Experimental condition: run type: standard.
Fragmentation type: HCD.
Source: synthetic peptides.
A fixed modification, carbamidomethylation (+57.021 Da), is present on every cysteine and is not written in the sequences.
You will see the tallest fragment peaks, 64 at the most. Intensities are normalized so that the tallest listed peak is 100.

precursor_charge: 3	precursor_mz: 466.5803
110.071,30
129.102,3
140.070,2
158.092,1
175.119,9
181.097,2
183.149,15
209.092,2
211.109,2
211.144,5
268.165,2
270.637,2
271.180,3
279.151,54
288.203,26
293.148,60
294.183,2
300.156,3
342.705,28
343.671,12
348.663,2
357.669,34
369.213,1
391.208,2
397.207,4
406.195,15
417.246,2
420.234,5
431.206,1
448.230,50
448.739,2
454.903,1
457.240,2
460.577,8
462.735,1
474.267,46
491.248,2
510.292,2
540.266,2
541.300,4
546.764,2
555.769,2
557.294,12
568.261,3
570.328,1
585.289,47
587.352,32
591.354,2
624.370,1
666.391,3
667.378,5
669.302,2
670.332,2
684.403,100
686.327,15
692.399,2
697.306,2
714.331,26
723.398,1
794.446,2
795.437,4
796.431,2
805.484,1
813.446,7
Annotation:
- y1+ +R, 175.119
- y2+ +L, 288.203
- y3+ +E, 417.246
- y4+ +G, 474.267
- y5+ +L, 587.352
- y6+ +P, 684.403
- y6++, 342.705
- y7+ +E, 813.446
- b3+ +RFS, 391.208
- b4+ +G, 448.230
- b5+ +H, 585.289
- b5++, 293.148
- b6+ +E, 714.331
- b6++, 357.669
- b7++ +P, 406.195
- b8++ +L, 462.735
- b9++ +G, 491.248
- b10++ +E, 555.769
- y1-NH3+, 158.092
- y2-NH3+, 271.180
- y4-NH3+, 457.240
- y5-NH3+, 570.328
- y6-H2O+, 666.391
- y6-NH3+, 667.378
- y7-H2O+, 795.437
- b4-NH3+, 431.206
- b5-NH3+, 568.261
- b6-NH3+, 697.306
- b6-H2O++, 348.663
- b10-H2O++, 546.764
- a4+, 420.234
- a5+, 557.294
- prec-H2O+++, 460.577
- PL-CO internal, 183.149
- PL internal, 211.144
- PLG internal, 268.165
- LGE internal, 300.156
- EPLG internal, 397.207
- PLGEL internal, 510.292
- imm H, 110.071
Call: RFSGHEPLGELR (prob. 99%)
Chemical formula: C61H96N20O18
Calculated mass: 1396.7211 Da
Precursor mass error: -1.5 ppm
Bond coverage: 9 of 11
Neutral mass: 1396.719 Da
Stretches of unproven order: R1-S3